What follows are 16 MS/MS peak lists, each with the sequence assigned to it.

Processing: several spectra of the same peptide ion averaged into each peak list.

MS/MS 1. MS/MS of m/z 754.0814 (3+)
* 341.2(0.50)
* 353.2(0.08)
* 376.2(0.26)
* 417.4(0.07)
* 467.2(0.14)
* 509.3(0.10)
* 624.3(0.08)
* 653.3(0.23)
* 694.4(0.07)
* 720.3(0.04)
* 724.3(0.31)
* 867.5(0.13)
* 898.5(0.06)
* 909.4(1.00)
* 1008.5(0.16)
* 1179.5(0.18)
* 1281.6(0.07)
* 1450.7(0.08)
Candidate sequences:
1. IINIASVVGLTGNVGQANYSAAK [strong, 90%]
Interpreted peaks: 341.2 b_3, 376.2 y_4, 653.3 y_6, 694.4 b_7-NH3, 724.3 y_7, 867.5 b_9, 909.4 y_9, 1008.5 y_10, 1179.5 y_12, 1450.7 y_15

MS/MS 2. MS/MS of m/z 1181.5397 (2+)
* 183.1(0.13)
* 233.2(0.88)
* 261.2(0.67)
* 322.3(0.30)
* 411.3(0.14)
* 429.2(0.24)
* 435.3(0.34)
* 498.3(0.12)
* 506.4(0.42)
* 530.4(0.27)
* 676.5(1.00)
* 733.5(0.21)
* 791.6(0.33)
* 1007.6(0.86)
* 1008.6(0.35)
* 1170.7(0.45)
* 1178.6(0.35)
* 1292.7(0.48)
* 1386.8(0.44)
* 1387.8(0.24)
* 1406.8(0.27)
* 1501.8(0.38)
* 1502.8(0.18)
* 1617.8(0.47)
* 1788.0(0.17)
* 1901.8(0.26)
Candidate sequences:
1. FIAEN(+0.98)GIDDESYSEDGLALFR [very strong, 99%]
Interpreted peaks: 233.2 a_2, 261.2 b_2, 322.3 y_2, 435.3 y_3, 506.4 y_4, 676.5 y_6, 791.6 y_7, 1007.6 y_9, 1008.6 y_9 isotope, 1170.7 y_10, 1386.8 y_12, 1387.8 y_12 isotope, 1501.8 y_13, 1502.8 y_13 isotope, 1901.8 y_17

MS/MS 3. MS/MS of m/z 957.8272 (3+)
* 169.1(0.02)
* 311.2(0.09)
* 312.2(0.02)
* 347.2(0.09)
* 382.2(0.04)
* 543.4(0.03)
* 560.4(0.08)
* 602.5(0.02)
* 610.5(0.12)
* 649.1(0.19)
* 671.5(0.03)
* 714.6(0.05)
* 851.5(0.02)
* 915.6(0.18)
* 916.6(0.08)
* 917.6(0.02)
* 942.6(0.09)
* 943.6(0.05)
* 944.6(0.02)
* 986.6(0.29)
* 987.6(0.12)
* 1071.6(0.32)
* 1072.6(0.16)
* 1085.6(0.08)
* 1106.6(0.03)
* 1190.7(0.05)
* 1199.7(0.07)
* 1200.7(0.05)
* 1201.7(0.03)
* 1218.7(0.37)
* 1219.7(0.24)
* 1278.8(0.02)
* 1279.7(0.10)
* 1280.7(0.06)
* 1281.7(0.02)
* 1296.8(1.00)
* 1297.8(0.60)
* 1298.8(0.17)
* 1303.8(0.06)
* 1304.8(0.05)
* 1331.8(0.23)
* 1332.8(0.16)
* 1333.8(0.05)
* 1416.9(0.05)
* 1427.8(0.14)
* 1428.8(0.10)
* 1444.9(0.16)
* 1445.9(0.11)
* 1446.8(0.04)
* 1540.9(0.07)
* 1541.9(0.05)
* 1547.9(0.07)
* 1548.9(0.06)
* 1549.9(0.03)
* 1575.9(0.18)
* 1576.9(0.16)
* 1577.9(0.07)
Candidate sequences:
1. IDRLSDIEEFILMPNVANLQNVGDR [very strong, 99%]
Interpreted peaks: 347.2 y_3, 560.4 y_5, 649.1 y_12++, 671.5 y_6-NH3, 915.6 y_8, 916.6 y_8 isotope, 942.6 b_8, 986.6 y_9, 987.6 y_9 isotope, 1071.6 b_9, 1072.6 b_9 isotope, 1085.6 y_10, 1190.7 a_10, 1199.7 y_11, 1218.7 b_10, 1219.7 b_10 isotope, 1278.8 y_12-H2O, 1279.7 y_12-NH3, 1280.7 y_12-NH3 isotope, 1296.8 y_12, 1297.8 y_12 isotope, 1303.8 a_11, 1331.8 b_11, 1332.8 b_11 isotope, 1427.8 y_13, 1428.8 y_13 isotope, 1444.9 b_12, 1445.9 b_12 isotope, 1540.9 y_14, 1541.9 y_14 isotope, 1575.9 b_13, 1576.9 b_13 isotope

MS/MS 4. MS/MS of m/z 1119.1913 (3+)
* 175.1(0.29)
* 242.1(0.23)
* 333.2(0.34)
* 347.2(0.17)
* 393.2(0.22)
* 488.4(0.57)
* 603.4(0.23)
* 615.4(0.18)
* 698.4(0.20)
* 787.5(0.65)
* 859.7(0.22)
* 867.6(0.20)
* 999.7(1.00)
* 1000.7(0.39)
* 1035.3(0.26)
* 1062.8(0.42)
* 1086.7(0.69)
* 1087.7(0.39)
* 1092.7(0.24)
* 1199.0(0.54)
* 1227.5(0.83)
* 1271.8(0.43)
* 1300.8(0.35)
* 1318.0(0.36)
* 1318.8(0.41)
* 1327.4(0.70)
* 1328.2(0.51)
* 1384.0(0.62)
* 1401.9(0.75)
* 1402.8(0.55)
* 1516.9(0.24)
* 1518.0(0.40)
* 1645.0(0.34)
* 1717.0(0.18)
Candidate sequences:
1. GC(+57.02)DASVLLSGPDDEHSAGADTTLSPDALDLVTR [very strong, 99%]
Interpreted peaks: 175.1 y_1, 333.2 b_3, 488.4 y_4, 603.4 y_5, 698.4 y_6-H2O, 787.5 y_7, 999.7 y_9, 1000.7 y_9 isotope, 1035.3 y_20++, 1086.7 y_10, 1087.7 y_10 isotope, 1092.7 y_21++, 1199.0 y_23++, 1227.5 y_24++ or b_25++, 1300.8 y_12, 1327.4 y_26++, 1384.0 y_27++, 1401.9 y_13, 1402.8 y_13 isotope, 1516.9 y_14, 1645.0 y_16

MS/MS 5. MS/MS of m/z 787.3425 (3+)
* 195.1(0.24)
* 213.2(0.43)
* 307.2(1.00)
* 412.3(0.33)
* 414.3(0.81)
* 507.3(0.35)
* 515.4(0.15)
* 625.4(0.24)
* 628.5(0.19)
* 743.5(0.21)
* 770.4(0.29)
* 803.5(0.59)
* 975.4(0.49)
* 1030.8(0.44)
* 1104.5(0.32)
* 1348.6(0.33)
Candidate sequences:
1. GDKLELVEQDEEGHC(+57.02)NAEC(+57.02)K [strong, 90%]
Interpreted peaks: 307.2 y_2, 412.3 y_10+++, 414.3 b_4, 507.3 y_4, 515.4 a_5, 628.5 b_11++ or a_6, 803.5 y_13++, 975.4 y_8, 1030.8 y_17++, 1104.5 y_9, 1348.6 y_11

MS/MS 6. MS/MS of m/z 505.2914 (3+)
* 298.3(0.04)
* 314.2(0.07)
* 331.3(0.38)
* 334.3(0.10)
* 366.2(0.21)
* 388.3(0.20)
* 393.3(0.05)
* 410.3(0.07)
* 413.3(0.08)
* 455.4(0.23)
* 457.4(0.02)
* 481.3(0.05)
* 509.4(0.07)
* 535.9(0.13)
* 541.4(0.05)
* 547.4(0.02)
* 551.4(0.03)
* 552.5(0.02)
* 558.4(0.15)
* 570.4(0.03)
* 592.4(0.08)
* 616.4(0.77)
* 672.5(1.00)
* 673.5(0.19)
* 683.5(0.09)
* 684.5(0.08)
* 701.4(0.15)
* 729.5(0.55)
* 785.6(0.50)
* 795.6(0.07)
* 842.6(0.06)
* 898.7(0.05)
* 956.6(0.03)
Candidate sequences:
1. IHHNNLINNILAK [very strong, 99%]
Interpreted peaks: 331.3 y_3, 388.3 b_3, 393.3 y_7++, 535.9 b_9++, 541.4 y_5-NH3, 558.4 y_5, 592.4 b_10++, 616.4 b_5, 672.5 y_6, 673.5 y_6 isotope, 729.5 b_6, 785.6 y_7, 842.6 b_7, 898.7 y_8, 956.6 b_8

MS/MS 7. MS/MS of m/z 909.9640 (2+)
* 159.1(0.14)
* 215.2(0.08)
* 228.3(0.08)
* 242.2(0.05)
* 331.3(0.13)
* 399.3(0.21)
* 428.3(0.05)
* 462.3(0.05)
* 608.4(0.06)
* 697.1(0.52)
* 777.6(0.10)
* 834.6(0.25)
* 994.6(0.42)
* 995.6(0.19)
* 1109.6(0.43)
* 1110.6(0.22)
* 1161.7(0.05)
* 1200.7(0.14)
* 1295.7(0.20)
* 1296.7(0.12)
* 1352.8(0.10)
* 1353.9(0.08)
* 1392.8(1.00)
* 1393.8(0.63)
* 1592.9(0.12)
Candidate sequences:
1. IIAEPWDC(+57.02)GGLYLVGR [very strong, 99%]
Interpreted peaks: 159.1 imm. W, 215.2 y_2-NH3, 331.3 y_3, 399.3 a_4, 697.1 y_12++, 777.6 y_7, 834.6 y_8, 994.6 y_9, 995.6 y_9 isotope, 1109.6 y_10, 1110.6 y_10 isotope, 1295.7 y_11, 1296.7 y_11 isotope, 1392.8 y_12, 1393.8 y_12 isotope, 1592.9 y_14

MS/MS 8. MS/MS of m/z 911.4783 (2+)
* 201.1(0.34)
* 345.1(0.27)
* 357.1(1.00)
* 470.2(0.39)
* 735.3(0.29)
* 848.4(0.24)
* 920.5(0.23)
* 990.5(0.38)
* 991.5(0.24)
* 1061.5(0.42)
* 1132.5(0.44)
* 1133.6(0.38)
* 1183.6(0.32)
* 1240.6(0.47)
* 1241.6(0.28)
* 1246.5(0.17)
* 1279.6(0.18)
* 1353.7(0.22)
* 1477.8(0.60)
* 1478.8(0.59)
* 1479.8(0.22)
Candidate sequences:
1. GSVTPTFAAAALFIDNAR [strong, 90%]
Interpreted peaks: 345.1 b_4, 735.3 y_6, 848.4 y_7, 990.5 y_9, 991.5 y_9 isotope, 1061.5 y_10, 1132.5 y_11, 1133.6 y_11 isotope, 1279.6 y_12, 1477.8 y_14, 1478.8 y_14 isotope

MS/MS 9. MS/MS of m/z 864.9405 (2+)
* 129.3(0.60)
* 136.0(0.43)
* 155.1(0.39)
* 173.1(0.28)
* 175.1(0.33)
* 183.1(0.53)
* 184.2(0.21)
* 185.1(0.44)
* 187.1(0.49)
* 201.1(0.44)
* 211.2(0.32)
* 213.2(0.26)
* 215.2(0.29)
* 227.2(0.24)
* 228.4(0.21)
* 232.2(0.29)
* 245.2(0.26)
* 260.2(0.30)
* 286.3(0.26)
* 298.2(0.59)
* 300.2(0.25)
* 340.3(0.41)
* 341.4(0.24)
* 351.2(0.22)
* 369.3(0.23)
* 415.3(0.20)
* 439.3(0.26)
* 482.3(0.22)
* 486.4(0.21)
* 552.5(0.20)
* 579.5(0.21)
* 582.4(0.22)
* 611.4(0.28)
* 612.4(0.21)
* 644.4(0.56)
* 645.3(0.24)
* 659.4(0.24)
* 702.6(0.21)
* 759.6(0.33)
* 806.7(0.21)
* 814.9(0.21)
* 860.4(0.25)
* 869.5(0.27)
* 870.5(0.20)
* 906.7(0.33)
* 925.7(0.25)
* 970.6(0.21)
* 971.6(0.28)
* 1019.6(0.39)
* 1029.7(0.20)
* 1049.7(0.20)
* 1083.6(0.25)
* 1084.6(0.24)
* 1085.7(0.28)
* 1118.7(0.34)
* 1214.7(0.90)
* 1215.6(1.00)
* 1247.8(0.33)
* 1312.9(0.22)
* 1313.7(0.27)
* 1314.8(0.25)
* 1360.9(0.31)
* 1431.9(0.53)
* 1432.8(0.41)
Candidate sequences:
1. HC(+57.02)ALEVLFDLLNER [very strong, 99%]
Interpreted peaks: 175.1 y_1, 286.3 y_2-H2O, 298.2 b_2, 351.2 b_3-H2O, 369.3 b_3, 482.3 b_4, 611.4 b_5, 644.4 y_5, 645.3 y_5 isotope, 759.6 y_6, 906.7 y_7, 970.6 b_8, 1019.6 y_8, 1085.7 b_9, 1118.7 y_9, 1247.8 y_10, 1360.9 y_11, 1431.9 y_12, 1432.8 y_12 isotope

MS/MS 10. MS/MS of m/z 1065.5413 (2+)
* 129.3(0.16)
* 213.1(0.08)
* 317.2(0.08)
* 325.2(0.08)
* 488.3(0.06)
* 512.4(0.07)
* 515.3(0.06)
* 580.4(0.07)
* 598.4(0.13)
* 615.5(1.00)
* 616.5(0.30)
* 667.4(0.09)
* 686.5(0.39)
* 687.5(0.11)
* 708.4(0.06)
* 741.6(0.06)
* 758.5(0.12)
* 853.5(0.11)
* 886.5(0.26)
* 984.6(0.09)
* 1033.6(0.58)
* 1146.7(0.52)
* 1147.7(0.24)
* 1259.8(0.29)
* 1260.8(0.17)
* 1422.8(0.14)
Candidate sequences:
1. GFLSSDTYIIFEAAPNSGIK [strong, 90%]
Interpreted peaks: 317.2 y_3, 598.4 y_6-NH3, 615.5 y_6, 616.5 y_6 isotope, 686.5 y_7, 687.5 y_7 isotope, 708.4 b_7, 853.5 b_8-H2O, 886.5 y_9, 984.6 b_9, 1033.6 y_10, 1146.7 y_11, 1147.7 y_11 isotope, 1259.8 y_12, 1260.8 y_12 isotope, 1422.8 y_13

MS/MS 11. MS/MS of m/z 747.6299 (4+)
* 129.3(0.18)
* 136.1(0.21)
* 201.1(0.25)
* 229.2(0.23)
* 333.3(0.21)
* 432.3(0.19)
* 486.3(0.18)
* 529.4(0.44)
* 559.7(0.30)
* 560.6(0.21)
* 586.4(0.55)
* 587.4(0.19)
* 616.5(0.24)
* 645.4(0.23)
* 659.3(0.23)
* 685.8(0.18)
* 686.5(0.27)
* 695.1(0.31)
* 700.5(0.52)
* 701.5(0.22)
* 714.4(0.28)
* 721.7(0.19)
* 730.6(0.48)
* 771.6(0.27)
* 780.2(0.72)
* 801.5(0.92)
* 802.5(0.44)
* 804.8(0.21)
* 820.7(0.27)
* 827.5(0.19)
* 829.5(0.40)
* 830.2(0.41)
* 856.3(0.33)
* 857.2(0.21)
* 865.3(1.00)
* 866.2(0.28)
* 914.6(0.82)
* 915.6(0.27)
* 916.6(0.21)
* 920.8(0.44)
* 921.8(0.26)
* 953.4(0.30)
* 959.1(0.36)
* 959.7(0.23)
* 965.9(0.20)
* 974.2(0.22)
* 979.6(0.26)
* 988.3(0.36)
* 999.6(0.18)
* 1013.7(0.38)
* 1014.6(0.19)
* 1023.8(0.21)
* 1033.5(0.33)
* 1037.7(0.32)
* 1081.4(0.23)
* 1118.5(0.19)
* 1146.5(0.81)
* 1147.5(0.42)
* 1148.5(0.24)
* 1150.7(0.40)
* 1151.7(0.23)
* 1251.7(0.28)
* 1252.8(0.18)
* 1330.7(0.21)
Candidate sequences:
1. IDMGC(+57.02)HIDGFIAVVAHTHVITNGPVTGR [very strong, 99%]
Interpreted peaks: 201.1 a_2, 229.2 b_2, 333.3 y_3, 432.3 y_4, 529.4 y_5, 586.4 y_6, 587.4 y_6 isotope, 659.3 b_18+++, 695.1 y_13++, 700.5 y_7, 701.5 y_7 isotope, 714.4 b_6, 730.6 y_14++, 780.2 y_15++, 801.5 y_8, 802.5 y_8 isotope, 804.8 y_23+++, 820.7 b_23+++ or y_16-H2O++, 827.5 b_7, 829.5 y_16++, 865.3 y_17++, 914.6 y_9, 915.6 y_9 isotope, 920.8 y_26+++, 959.1 y_27+++, 988.3 b_18++, 999.6 b_9, 1013.7 y_10, 1014.6 y_10 isotope, 1023.8 y_20++, 1037.7 b_19++, 1081.4 y_21++, 1118.5 a_10, 1146.5 b_10, 1147.5 b_10 isotope, 1150.7 y_11, 1151.7 y_11 isotope, 1251.7 y_12, 1252.8 y_12 isotope, 1330.7 b_12

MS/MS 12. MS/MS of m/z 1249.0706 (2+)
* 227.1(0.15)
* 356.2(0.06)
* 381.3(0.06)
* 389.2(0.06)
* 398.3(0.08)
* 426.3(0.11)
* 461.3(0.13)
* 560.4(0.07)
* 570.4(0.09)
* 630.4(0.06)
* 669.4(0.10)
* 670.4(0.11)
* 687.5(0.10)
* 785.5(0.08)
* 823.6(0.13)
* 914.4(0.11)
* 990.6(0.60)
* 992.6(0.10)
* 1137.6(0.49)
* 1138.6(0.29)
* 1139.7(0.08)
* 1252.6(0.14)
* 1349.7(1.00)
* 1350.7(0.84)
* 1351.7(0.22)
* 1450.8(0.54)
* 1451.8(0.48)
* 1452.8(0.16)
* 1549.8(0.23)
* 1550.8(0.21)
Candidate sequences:
1. GTNTSPENFVTPDFPATWGAMEK [strong, 90%]
Interpreted peaks: 356.2 b_4-H2O, 389.2 y_3-H2O, 461.3 b_5, 669.4 b_7-H2O, 670.4 b_7-NH3, 687.5 b_7, 990.6 y_9, 1137.6 y_10, 1138.6 y_10 isotope, 1252.6 y_11, 1349.7 y_12, 1350.7 y_12 isotope, 1450.8 y_13, 1451.8 y_13 isotope, 1549.8 y_14, 1550.8 y_14 isotope

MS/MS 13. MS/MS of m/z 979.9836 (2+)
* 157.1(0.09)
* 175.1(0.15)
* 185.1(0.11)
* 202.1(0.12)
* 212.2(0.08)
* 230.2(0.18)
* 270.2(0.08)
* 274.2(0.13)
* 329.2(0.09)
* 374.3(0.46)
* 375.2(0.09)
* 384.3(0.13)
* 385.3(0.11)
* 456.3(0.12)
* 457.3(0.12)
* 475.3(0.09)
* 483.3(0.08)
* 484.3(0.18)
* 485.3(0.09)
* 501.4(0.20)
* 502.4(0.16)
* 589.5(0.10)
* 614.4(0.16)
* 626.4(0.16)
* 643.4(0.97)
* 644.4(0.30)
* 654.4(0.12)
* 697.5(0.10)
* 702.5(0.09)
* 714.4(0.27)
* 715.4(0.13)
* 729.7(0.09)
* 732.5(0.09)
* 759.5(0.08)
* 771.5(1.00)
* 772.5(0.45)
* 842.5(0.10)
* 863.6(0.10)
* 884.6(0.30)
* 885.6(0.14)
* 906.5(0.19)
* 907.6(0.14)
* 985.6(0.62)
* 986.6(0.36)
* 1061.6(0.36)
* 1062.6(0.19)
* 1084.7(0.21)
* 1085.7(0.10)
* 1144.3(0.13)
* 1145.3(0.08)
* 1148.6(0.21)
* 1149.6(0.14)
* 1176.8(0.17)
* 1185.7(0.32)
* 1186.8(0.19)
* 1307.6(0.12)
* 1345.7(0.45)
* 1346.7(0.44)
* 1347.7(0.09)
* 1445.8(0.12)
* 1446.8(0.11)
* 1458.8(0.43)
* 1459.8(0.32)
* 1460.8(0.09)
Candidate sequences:
1. GDTQVLC(+57.02)TVTLGAPGDAQR [very strong, 99%]
Interpreted peaks: 175.1 y_1, 274.2 b_3, 374.3 y_3, 375.2 y_3 isotope, 384.3 b_4-H2O, 483.3 b_5-H2O, 484.3 b_5-NH3, 501.4 b_5, 614.4 b_6, 626.4 y_6-NH3, 643.4 y_6, 644.4 y_6 isotope, 697.5 y_7-NH3, 714.4 y_7, 715.4 y_7 isotope, 771.5 y_8, 772.5 y_8 isotope, 884.6 y_9, 885.6 y_9 isotope, 985.6 y_10, 986.6 y_10 isotope, 1084.7 y_11, 1085.7 y_11 isotope, 1185.7 y_12, 1186.8 y_12 isotope, 1345.7 y_13, 1346.7 y_13 isotope, 1458.8 y_14, 1459.8 y_14 isotope

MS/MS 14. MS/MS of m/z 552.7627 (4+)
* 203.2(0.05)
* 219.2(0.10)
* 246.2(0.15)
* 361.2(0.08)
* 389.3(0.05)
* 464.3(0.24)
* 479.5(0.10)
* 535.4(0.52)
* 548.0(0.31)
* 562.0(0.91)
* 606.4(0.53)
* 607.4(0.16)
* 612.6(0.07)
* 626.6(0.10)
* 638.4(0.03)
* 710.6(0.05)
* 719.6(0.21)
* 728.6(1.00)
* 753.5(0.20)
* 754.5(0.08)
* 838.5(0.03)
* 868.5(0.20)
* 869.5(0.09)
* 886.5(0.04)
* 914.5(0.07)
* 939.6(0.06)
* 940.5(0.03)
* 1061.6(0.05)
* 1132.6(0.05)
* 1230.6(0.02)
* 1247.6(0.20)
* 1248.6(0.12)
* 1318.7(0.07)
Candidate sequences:
1. HATGAHRDEFFADFAASMVK [strong, 90%]
Interpreted peaks: 246.2 y_2, 464.3 y_4, 479.5 b_9-H2O++, 535.4 y_5, 548.0 p-H2O++++, 562.0 b_10++, 606.4 y_6, 607.4 y_6 isotope, 626.6 b_11-H2O++, 719.6 b_13-H2O++, 728.6 b_13++, 753.5 y_7, 754.5 y_7 isotope, 868.5 y_8, 869.5 y_8 isotope, 939.6 y_9, 940.5 y_9 isotope

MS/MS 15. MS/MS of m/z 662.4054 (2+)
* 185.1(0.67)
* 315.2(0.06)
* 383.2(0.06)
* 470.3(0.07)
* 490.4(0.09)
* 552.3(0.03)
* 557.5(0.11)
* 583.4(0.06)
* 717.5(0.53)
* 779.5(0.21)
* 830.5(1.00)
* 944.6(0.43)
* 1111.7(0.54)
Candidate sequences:
1. IVPAILEVGVWK [strong, 90%]
Interpreted peaks: 185.1 a_2, 315.2 y_2-H2O, 717.5 y_6, 830.5 y_7, 1111.7 y_10

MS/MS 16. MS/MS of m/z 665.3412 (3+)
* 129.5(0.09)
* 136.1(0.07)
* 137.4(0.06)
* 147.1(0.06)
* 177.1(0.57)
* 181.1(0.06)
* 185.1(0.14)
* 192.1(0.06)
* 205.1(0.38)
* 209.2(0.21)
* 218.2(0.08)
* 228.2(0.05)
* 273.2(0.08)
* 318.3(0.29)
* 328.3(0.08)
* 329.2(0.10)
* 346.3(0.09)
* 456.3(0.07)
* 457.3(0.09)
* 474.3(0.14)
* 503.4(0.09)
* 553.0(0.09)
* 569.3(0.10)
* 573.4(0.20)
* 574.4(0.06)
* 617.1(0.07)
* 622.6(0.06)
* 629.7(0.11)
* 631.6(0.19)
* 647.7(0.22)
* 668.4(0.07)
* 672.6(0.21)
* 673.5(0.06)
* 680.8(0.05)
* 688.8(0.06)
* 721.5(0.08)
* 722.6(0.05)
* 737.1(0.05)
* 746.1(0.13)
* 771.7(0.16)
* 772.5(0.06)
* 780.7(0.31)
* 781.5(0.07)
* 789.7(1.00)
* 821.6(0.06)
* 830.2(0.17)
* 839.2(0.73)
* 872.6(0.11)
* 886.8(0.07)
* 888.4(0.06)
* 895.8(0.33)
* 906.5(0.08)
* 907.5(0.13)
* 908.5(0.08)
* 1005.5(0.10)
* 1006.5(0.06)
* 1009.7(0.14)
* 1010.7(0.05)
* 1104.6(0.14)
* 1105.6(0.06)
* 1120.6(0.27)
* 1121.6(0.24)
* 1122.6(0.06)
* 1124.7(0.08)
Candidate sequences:
1. GFLVSNDHDHTVVVQQAK [very strong, 99%]
Interpreted peaks: 147.1 y_1, 177.1 a_2, 205.1 b_2, 209.2 b_4++, 218.2 y_2, 318.3 b_3, 328.3 y_3-H2O, 329.2 y_3-NH3, 346.3 y_3, 456.3 y_4-H2O, 457.3 y_4-NH3, 474.3 y_4, 553.0 b_10-H2O++, 573.4 y_5, 574.4 y_5 isotope, 622.6 y_11-H2O++, 631.6 y_11++, 672.6 y_6, 673.5 y_6 isotope, 688.8 y_12++, 737.1 y_13-H2O++, 746.1 y_13++, 771.7 y_7, 772.5 y_7 isotope, 780.7 y_14-H2O++, 789.7 y_14++, 830.2 y_15-H2O++, 839.2 y_15++, 872.6 y_8, 895.8 y_16++, 1009.7 y_9, 1010.7 y_9 isotope, 1104.6 b_10-H2O, 1122.6 b_10, 1124.7 y_10

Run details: The sample was sourced from Zea mays. Fragmentation method: HCD. Fragment tolerance: 0.5 m/z.